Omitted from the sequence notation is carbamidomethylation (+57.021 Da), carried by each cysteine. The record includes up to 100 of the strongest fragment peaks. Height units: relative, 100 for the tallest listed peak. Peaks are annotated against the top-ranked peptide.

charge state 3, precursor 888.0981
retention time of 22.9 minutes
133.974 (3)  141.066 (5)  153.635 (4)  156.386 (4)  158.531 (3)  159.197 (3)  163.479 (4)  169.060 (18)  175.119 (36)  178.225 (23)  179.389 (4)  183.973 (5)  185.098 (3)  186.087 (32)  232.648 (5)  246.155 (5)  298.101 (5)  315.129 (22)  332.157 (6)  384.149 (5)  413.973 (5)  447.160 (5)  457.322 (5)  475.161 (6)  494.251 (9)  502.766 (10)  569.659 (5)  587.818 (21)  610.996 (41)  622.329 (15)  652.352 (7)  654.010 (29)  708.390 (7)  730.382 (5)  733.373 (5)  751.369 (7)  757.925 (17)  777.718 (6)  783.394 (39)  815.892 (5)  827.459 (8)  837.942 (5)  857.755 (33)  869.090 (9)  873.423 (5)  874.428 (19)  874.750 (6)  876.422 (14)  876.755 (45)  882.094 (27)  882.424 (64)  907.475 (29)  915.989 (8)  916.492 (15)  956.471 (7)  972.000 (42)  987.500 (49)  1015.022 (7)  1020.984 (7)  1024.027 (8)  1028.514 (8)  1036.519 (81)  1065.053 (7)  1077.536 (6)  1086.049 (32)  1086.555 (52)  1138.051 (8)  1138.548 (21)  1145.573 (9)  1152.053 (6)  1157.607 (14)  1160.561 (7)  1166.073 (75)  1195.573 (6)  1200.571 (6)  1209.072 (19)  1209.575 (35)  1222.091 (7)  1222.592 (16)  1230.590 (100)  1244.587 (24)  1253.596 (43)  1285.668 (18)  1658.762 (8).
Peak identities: 169.060 = b2-17 | 175.119 = y1 | 186.087 = b2 | 246.155 = y2 | 298.101 = b3-17 | 315.129 = b3 | 475.161 = b4 | 494.251 = y8-17^2+ | 502.766 = y8^2+ | 587.818 = y10^2+ | 622.329 = y5 | 708.390 = y12^2+ | 751.369 = y6 | 757.925 = y13^2+ | 783.394 = y19^3+ | 827.459 = y14-17^2+ | 869.090 = y21^3+ | 882.094 = prec-18^3+ | 882.424 = prec-17^3+ | 907.475 = y7 | 915.989 = y15^2+ | 916.492 = y15^2+ M+1 | 956.471 = b16^2+ | 972.000 = y16-17^2+ | 987.500 = y8-17 | 1020.984 = b17^2+ | 1036.519 = y17-17^2+ | 1086.049 = y18-17^2+ | 1086.555 = y18-17^2+ M+1 | 1152.053 = b19^2+ | 1157.607 = y10-17 | 1166.073 = y19-17^2+ | 1209.072 = b20^2+ | 1209.575 = b20^2+ M+1 | 1230.590 = y20-17^2+ | 1244.587 = b21^2+ | 1285.668 = y11-17 | 1658.762 = b14
Sequences that fit:
1) GQECVEECRVLQGLPREYVNAR (0.99)
Formula: C110H180N36O37S2 | Calculated mass: 2661.2752 Da | Mass error: -1.0 ppm | Intensity explained: 67% | Bonds covered: 15 of 21 | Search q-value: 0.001 | Species: Homo sapiens | Precursor neutral mass: 2661.272 Da | Residues the ladder does not order: V5-E7, C8-R9, L11-Q12, G13-L14, Y18-V19

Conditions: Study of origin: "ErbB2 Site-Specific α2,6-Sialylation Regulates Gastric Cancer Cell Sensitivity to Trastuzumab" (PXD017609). Species sampled: Homo sapiens. Sample conditions: material: ErbB2 immunoprecipitate, gel band. Protease: trypsin. Instrument: Orbitrap Fusion (fragmentation by HCD).